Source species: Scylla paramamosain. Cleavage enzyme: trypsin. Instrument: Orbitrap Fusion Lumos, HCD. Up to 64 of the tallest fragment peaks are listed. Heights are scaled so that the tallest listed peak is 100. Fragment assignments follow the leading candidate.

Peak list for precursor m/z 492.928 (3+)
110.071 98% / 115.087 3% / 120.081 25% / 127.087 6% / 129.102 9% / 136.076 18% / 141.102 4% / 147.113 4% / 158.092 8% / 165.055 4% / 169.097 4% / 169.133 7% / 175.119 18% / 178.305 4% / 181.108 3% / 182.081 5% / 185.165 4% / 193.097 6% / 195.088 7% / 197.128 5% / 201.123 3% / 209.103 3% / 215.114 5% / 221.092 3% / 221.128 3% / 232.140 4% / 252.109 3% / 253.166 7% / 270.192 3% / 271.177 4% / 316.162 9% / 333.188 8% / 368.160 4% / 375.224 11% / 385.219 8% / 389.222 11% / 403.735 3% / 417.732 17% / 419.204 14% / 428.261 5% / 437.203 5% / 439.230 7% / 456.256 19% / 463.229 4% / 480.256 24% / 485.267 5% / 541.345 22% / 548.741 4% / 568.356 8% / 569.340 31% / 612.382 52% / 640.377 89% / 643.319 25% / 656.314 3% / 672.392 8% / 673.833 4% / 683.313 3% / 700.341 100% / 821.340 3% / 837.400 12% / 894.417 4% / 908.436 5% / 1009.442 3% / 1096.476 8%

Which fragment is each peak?
175.119: y1 +R
232.140: y2 +G
333.188: y3 +T
480.256: y4 +F
643.319: y5 +Y
700.341: y6 +G
837.400: y7 +H
419.204: y7 2+
908.436: y8 +A
270.192: b2 +IR
385.219: b3 +D
456.256: b4 +A
569.340: b5 +I
640.377: b6 +A
389.222: b7 2+ +H
417.732: b8 2+ +G
158.092: y1-NH3
215.114: y2-NH3
316.162: y3-NH3
463.229: y4-NH3
683.313: y6-NH3
673.833: y12-NH3 2+
253.166: b2-NH3
127.087: b2-NH3 2+
439.230: b4-NH3
428.261: a4
541.345: a5
612.382: a6
181.108: int AH-CO
193.097: int GY-CO
195.088: int HG
209.103: int AH
221.092: int GY
368.160: int GYF
110.071: imm. H
120.081: imm. F
136.076: imm. Y

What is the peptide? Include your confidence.
1. IRDAIAHGYFTGR	secure

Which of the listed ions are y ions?
y1, y2, y3, y4, y5, y6, y7 and y8.

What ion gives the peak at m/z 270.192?
Peak m/z 270.192 -> b2: the first 2 residues (IR), charge 1+.

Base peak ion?
Peak m/z 700.341 -> y6: the last 6 residues (GYFTGR), charge 1+.

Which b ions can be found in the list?
b2, b3, b4, b5, b6, b7 and b8.